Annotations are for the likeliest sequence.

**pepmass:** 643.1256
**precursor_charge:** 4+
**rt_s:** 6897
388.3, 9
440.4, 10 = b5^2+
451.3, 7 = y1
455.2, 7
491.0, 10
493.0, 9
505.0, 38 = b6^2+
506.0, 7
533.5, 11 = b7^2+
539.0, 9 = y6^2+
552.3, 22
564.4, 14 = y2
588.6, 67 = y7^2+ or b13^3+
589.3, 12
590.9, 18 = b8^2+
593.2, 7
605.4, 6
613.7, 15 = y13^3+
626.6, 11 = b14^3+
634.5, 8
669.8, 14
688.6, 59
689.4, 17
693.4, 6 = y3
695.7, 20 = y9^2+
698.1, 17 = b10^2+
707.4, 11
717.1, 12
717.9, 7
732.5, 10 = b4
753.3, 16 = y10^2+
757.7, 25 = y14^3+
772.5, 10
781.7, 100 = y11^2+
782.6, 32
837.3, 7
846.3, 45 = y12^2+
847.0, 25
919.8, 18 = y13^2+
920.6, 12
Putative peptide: AEVK[TMTpro]FEGDTLVNRIELK[TMTpro] (99%)
Chemical formula: C103[13C]14H195N25[15N]4O34; Calculated monoisotopic mass: 2568.4772 Da; Share of listed intensity explained: 60%; Protein's organism: Aequorea victoria; Residues the ladder does not order: A1-V3, T9-L10, N12-I14

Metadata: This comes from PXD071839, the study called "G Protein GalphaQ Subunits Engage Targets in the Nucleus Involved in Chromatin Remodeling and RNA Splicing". The origin of the sample is Homo sapiens. Conditions of this sample: strain: HEK293A; material: cells; extract: streptavidin pulldown of biotinylated proteins; multiplexed conditions: Galphaq(Q209L)-TurboID, Galphaq(wild type)-TurboID, TurboID-CaaX control. The enzyme used for digestion was trypsin. Instrument used: Orbitrap Fusion. Fragmentation used: CID. Fragment m/z values are accurate only to about 0.5.